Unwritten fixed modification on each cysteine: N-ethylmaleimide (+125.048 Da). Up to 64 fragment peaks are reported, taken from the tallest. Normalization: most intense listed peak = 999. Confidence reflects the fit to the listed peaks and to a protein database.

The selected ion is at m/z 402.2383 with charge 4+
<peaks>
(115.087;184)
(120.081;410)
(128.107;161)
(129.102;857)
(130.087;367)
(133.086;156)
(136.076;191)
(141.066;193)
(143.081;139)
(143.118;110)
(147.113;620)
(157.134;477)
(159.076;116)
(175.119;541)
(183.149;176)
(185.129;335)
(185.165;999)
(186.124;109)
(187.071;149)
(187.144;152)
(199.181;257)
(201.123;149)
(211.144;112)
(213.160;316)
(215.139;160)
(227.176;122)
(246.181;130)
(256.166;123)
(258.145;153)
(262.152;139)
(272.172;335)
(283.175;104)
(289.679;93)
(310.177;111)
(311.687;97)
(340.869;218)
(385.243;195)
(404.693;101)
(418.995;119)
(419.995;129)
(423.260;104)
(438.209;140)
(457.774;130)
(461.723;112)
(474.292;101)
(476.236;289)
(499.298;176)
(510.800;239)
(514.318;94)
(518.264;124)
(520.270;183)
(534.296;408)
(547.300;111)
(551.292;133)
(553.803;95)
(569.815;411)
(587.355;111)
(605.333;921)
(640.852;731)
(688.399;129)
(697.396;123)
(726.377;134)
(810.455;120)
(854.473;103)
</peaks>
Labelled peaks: y(1) +K (147.113), y(2) +V (246.181), y(4) +DL (474.292), y(6) +HD (726.377), y(7) +K (854.473), y(10)^2 +GGV (534.296), y(11)^2 +A (569.815), y(12)^2 +A (605.333), y(13)^2 +A (640.852), y(14)^2 +L (697.396), b(2) +IV (213.160), y(1)-H2O (129.102), y(1)-NH3 (130.087), a(2) (185.165), int. LAA (256.166)
Candidate sequences: {"IVLAAAGGVKHDDLVK": 0.99}
Modifications: none
Monoisotopic mass: 1604.9250 Da
Error: -0.6 ppm
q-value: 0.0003
From protein: Mitochondrial-processing peptidase subunit beta (UQCR-C1, Q9VFF0)
Organism: Drosophila melanogaster
Measured neutral mass: 1604.924 Da

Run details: The sample under study is from Drosophila melanogaster. Conditions of this sample: strain: S2R+; material: cells; genotype: control knockdown (lacZ dsRNA). The proteins had been digested by trypsin. Fragment spectra were generated by HCD and measured on Q Exactive Plus.